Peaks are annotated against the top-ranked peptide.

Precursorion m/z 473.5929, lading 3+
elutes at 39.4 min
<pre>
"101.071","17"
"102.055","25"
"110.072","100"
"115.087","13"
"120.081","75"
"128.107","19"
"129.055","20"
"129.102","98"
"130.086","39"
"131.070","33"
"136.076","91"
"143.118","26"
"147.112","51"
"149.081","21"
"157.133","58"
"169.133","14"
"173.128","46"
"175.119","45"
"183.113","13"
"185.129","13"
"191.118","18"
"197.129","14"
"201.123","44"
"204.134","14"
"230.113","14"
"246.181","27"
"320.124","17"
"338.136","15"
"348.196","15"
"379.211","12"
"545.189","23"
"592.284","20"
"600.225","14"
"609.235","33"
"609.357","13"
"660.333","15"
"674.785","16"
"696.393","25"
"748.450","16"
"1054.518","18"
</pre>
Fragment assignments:
110.072 H immonium
129.102 a2+
136.076 Y immonium
147.112 y1+
130.086 y1-NH3+
246.181 y2+
696.393 y6+
592.284 b7-H2O+
320.124 SSY-H2O internal
338.136 SSY internal
609.357 y5+
Best match: VGTHGGTLSSYIVK [90%]
PTMs: none
Taxon: Homo sapiens
Measured neutral mass: 1417.757 Da

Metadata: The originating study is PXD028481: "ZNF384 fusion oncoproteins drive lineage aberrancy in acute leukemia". The sample material stems from Homo sapiens. Digest: trypsin. Fragmentation was carried out by HCD, with Q Exactive as the instrument.